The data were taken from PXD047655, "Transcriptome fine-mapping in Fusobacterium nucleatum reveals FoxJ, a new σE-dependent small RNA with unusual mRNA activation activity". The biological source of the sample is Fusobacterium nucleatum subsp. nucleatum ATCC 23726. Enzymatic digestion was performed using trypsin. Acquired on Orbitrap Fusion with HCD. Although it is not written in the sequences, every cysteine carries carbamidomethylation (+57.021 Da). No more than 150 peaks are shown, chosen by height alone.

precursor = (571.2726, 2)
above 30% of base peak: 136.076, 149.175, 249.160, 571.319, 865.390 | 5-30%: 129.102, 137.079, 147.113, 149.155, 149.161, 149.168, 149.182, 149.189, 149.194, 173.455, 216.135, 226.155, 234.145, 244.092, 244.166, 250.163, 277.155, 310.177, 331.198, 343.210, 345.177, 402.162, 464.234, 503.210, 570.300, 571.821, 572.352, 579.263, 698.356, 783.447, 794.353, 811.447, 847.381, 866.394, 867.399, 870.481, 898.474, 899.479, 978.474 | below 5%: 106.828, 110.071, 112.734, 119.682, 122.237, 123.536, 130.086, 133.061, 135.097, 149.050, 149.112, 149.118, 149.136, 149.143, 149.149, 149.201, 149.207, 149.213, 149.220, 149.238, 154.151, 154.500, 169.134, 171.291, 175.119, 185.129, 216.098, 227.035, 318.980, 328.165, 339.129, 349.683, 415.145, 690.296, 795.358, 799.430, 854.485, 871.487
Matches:
* YLASQDTESK 99%
Mods: none
Molecular formula: C48H76N12O20
Monoisotopic mass: 1140.5299 Da
Precursor error: +0.7 ppm
Observed mass: 1140.531 Da
Residues the ladder does not order: S4-Q5, T7-E8
What each peak is:
- y1-H2O, 129.102
- y1-NH3, 130.086
- imm Y, 136.076
- imm Y M+1, 137.079
- y1, 147.113
- int LA, 185.129
- int SQ, 216.098
- y2-H2O, 216.135
- y2, 234.145
- int QD, 244.092
- a2, 249.160
- a2 M+1, 250.163
- b2, 277.155
- y3-H2O, 345.177
- int ASQD, 402.162
- y4, 464.234
- y5, 579.263
- y6-NH3, 690.296
- y7, 794.353
- y7 M+1, 795.358
- y8-H2O, 847.381
- y8, 865.390
- y8 M+1, 866.394
- y8 M+2, 867.399
- y9, 978.474
Probably co-isolated: SVRPSNGISPK (2+, m/z 571.32): y2 244.166, y3 331.198, b3 343.210, b7 698.356, y8 799.430, b8 811.447, b9 898.474